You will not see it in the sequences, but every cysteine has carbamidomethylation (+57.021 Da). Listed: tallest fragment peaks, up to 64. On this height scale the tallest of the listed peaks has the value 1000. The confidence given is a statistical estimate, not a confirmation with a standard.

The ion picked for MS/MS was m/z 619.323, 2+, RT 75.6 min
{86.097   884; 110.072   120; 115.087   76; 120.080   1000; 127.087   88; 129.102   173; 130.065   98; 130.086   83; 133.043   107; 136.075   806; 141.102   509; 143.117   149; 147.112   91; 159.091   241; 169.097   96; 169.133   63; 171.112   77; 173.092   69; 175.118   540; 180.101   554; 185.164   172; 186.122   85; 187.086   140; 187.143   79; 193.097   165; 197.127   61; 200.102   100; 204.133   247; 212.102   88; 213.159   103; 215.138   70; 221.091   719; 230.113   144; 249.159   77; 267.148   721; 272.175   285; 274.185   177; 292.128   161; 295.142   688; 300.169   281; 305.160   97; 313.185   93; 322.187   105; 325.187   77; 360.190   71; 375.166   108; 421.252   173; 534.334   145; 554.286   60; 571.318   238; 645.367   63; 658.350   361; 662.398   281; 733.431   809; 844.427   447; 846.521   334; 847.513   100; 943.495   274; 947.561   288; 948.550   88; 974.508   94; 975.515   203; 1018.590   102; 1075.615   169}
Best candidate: FFVWSPAEVR (prob. 0.90)
Cleavages seen: 6 of 9
Protein's organism: Nitrospira moscoviensis
Precursor neutral mass: 1236.631 Da
Residues the ladder does not order: P6-E8
Matched peaks: 120.080 (immonium F); 159.091 (immonium W); 175.118 (y1); 267.148 (a2); 274.185 (y2); 295.142 (b2); 554.286 (y5-NH3); 571.318 (y5); 658.350 (y6); 844.427 (y7); 943.495 (y8)
Looks chimeric with: YGATLAQIVFR, 2+, precursor 619.85. Ions: 221.091 (b2); 292.128 (b3); 322.187 (y2); 421.252 (y3); 534.334 (y4); 662.398 (y5); 733.431 (y6); 947.561 (y8); 1075.615 (y10)

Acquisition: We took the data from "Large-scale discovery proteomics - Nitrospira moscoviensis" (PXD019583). Species sampled: Nitrospira moscoviensis. Sample conditions: run type: fraction series; strain: M-1; genome: NZ_CP011801.1; material: cells; medium: NOB mineral salts medium with nitrite; setting: membrane bioreactor, steady state; extract: soluble protein fraction, high pH reversed-phase fractionated; fraction: high pH fraction 8. Digestion was done with trypsin. Source instrument: Q Exactive.